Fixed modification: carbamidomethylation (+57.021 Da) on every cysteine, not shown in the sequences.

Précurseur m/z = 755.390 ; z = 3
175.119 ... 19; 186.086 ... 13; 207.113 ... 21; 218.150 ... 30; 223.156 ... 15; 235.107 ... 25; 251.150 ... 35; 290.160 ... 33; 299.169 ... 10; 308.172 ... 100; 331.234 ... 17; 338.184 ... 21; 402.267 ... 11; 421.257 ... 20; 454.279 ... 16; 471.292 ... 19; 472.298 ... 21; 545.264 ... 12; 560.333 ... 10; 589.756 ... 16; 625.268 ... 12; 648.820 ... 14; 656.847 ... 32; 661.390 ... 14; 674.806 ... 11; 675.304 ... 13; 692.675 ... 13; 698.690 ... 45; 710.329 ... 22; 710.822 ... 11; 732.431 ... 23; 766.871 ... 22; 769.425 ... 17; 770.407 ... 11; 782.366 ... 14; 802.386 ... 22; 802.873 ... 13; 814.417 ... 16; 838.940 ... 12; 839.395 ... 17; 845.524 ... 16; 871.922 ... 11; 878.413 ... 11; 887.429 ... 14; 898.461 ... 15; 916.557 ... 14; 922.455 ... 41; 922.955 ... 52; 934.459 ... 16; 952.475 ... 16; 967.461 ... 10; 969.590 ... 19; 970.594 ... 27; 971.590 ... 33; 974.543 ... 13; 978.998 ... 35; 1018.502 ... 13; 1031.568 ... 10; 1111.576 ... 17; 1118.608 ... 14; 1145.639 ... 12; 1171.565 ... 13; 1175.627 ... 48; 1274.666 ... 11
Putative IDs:
#1 AVHLTDDSLHGSDALATSAALAK (confidence 0.99)
Theoretical neutral mass: 2263.1444 Da
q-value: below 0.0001
Protein match: Electron transfer flavoprotein subunit beta (fixA, Q0RDG6)
Position in protein: 82-104
Precursor neutral mass: 2263.148 Da
Marked peaks: 218.150 y2 | 223.156 HL-CO internal | 251.150 HL internal | 290.160 b3-H2O | 308.172 b3 | 331.234 y3 | 338.184 SLH internal | 402.267 y4 | 421.257 b4 | 545.264 b10(2+) | 560.333 y6 | 656.847 y14(2+) | 661.390 y7 | 674.806 b13(2+) | 675.304 b13(2+) M+1 | 698.690 y21(3+) | 710.329 b14(2+) | 732.431 y8 | 766.871 b15(2+) | 802.386 b16(2+) | 814.417 y17(2+) | 839.395 b8 | 845.524 y9 | 871.922 y18(2+) | 887.429 b18-H2O(2+) | 916.557 y10 | 922.455 y19(2+) | 922.955 b19-H2O(2+) | 934.459 b9-H2O | 952.475 b9 | 967.461 b20(2+) | 978.998 y20(2+) | 1031.568 y11 | 1118.608 y12 | 1175.627 y13

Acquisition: The sample material stems from Frankia alni ACN14a. The sample: strain: ACN14a. Digest: trypsin. The data come from Q Exactive.